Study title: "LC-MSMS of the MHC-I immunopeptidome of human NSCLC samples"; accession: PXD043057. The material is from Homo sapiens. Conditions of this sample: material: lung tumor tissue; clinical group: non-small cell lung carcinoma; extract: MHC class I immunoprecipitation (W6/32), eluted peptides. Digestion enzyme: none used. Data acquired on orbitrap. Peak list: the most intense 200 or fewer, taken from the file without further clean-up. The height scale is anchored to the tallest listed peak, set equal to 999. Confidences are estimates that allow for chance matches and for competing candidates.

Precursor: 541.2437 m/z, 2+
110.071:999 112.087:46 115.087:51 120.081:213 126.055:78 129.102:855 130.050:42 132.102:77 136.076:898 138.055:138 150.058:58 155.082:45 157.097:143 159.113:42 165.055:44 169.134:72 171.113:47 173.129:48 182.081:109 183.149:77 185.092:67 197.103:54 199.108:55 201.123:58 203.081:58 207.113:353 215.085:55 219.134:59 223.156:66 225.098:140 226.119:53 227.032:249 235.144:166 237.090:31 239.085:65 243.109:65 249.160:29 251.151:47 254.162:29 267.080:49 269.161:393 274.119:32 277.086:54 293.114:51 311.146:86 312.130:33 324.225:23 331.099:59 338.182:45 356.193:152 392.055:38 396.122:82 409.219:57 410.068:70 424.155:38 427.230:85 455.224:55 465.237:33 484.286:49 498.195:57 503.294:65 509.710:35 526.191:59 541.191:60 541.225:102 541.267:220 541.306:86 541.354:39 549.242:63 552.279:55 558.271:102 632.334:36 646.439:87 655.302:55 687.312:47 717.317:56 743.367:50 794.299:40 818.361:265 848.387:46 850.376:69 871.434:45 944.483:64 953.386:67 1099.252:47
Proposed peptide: KCYEMASHL, 0.99
Modified residues: none | Monoisotopic mass: 1080.4732 Da | Backbone bonds with an ion: 8 of 8 | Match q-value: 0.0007 | Protein: Profilin-1 (PFN1, P07737) | Position in protein: 127-135 | Taxon: Homo sapiens | Order not shown by the fragments: none
Peaks accounted for: 110.07 (immonium H) | 132.10 (y1) | 136.08 (immonium Y) | 215.09 (b2-NH3) | 251.15 (y2-H2O) | 269.16 (y2) | 338.18 (y3-H2O) | 356.19 (y3) | 396.12 (int CYE) | 409.22 (y4-H2O) | 424.16 (int YEM) | 427.23 (y4) | 558.27 (y5) | 687.31 (y6) | 850.38 (y7) | 953.39 (y8)